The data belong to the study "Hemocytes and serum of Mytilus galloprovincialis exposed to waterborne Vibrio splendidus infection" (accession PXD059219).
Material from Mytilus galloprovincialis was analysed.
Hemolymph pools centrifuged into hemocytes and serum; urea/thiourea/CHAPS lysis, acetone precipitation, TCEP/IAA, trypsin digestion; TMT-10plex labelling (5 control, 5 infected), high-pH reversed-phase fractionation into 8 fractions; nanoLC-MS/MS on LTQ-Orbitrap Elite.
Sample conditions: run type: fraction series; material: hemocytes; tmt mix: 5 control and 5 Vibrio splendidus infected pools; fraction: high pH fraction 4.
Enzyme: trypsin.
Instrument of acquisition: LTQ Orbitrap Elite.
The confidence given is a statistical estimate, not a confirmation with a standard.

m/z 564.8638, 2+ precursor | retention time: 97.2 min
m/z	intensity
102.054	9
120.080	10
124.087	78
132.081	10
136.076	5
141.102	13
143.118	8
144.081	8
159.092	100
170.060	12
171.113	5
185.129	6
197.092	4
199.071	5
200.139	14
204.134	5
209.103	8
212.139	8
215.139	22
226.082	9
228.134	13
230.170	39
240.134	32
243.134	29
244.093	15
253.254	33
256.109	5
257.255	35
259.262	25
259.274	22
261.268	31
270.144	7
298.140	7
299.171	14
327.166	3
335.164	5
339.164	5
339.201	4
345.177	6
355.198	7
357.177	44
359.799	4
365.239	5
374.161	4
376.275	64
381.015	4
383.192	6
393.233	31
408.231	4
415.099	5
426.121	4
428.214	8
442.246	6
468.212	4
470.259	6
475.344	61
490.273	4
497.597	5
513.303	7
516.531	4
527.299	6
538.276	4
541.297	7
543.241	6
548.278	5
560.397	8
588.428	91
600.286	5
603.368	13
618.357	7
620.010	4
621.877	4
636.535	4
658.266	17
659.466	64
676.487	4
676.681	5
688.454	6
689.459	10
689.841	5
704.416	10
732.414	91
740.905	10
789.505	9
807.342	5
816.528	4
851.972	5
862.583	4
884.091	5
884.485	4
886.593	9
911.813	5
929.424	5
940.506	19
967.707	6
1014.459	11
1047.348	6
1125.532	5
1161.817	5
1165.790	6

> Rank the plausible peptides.
IENLALVK(tmt)
Assignment confidence: 99%

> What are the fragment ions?
588.43 [y3], 376.28 [y1], 659.47 [y4], 475.34 [y2], 357.18 [b3], 230.17 [whole tag], 243.13 [b2], 215.14 [a2], 299.17 [internal NLA], 102.05 [imm. E], 886.59 [y6], 428.21 [internal ENLA], 513.30 [a5], 541.30 [b5], 470.26 [b4], 339.16 [b3-H2O]

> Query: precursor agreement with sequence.
Taking 564.8631 as the calculated m/z, the error equals +1.2 ppm.

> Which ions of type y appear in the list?
y1, y2, y3, y4 and y6.

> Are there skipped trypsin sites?
No, none.

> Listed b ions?
b2, b3, b4 and b5.